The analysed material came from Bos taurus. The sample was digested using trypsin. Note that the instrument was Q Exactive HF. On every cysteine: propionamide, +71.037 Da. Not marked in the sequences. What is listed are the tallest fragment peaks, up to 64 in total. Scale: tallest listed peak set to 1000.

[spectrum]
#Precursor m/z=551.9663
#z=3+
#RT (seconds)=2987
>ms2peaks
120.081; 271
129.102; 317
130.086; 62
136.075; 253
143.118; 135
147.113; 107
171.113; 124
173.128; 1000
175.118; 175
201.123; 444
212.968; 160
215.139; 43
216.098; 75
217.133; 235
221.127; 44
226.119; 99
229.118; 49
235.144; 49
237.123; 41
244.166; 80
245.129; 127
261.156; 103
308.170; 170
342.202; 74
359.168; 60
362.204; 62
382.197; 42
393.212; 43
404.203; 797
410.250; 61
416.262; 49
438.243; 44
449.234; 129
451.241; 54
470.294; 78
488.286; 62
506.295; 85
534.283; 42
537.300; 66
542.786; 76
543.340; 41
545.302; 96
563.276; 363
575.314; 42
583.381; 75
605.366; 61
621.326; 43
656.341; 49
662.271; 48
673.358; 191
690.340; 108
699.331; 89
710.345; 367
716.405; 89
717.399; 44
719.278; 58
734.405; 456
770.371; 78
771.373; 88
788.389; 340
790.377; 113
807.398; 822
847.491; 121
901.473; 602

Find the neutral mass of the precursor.
1652.877 Da, from (m/z − 1.00728) × 3.

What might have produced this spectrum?
YTKIVEIPFNSTNK 0.99

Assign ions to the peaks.
147.113 is y1 +K, 261.156 is y2 +N, 362.204 is y3 +T, 449.234 is y4 +S, 563.276 is y5 +N, 710.345 is y6 +F, 807.398 is y7 +P, 404.203 is y7²⁺, 393.212 is b3 +YTK, 506.295 is b4 +I, 605.366 is b5 +V, 734.405 is b6 +E, 847.491 is b7 +I, 129.102 is y1-H2O, 130.086 is y1-NH3, 790.377 is y7-NH3, 488.286 is b4-H2O, 716.405 is b6-H2O, 537.300 is b9-H2O²⁺, 237.123 is a2, 216.098 is int. TN, 217.133 is int. PF-CO, 229.118 is int. VE, 245.129 is int. PF, 342.202 is int. IVE, 359.168 is int. PFN, 470.294 is int. KIVE, 120.081 is imm(F), 136.075 is imm(Y)
Probably mixed in: SILDQELQR (2+, m/z 551.30): 175.118 is y1, 201.123 is b2, 416.262 is y3, 545.302 is y4, 673.358 is y5, 788.389 is y6, 901.473 is y7